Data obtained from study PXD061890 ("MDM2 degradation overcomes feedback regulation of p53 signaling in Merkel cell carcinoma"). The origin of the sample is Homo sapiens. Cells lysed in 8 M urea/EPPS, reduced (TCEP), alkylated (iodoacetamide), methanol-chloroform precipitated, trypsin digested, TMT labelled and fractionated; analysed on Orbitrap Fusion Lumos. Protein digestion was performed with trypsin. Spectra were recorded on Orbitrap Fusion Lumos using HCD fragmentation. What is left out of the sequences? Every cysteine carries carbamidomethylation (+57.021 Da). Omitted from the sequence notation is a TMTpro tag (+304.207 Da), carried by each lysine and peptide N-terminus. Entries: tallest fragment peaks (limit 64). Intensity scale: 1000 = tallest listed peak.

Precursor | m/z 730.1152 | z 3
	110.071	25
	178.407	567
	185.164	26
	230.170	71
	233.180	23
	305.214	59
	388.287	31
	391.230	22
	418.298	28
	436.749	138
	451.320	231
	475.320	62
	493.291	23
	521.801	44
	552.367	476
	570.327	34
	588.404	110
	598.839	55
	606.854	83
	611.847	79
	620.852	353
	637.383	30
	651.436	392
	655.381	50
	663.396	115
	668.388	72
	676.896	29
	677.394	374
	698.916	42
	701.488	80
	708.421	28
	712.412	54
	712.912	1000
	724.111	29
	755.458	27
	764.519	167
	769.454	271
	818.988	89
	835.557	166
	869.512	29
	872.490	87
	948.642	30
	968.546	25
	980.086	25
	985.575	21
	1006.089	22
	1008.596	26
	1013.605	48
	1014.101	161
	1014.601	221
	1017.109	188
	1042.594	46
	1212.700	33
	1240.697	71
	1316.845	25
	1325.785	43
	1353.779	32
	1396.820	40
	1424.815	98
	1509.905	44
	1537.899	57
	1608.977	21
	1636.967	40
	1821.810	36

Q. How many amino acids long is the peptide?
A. Length: 15 residues.

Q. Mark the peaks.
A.
- y1, 451.32
- y2, 552.37
- y3, 651.44
- y4, 764.52
- y5, 835.56
- y6, 948.64
- y10, 1316.85
- b5, 872.49
- b5++, 436.75
- b6, 985.58
- b6++, 493.29
- b7, 1042.59
- b7++, 521.80
- b8++, 570.33
- b9, 1240.70
- b9++, 620.85
- b10, 1353.78
- b10++, 677.39
- b11, 1424.82
- b11++, 712.91
- b12, 1537.90
- b12++, 769.45
- b13, 1636.97
- b13++, 818.99
- b14++, 869.51
- b6-NH3, 968.55
- b9-H2O++, 611.85
- b10-H2O++, 668.39
- a7, 1014.60
- a9, 1212.70
- a10, 1325.79
- a11, 1396.82
- a12, 1509.91
- a13, 1608.98
- precursor-H2O+++, 724.11
- cleaved tag, 305.21

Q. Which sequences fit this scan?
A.
1. ARPQDLGPTIAIVTK | almost certain

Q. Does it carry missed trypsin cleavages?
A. The peptide contains none.

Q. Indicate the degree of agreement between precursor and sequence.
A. The m/z should be 730.1152 in theory, so the error is +0.1 ppm.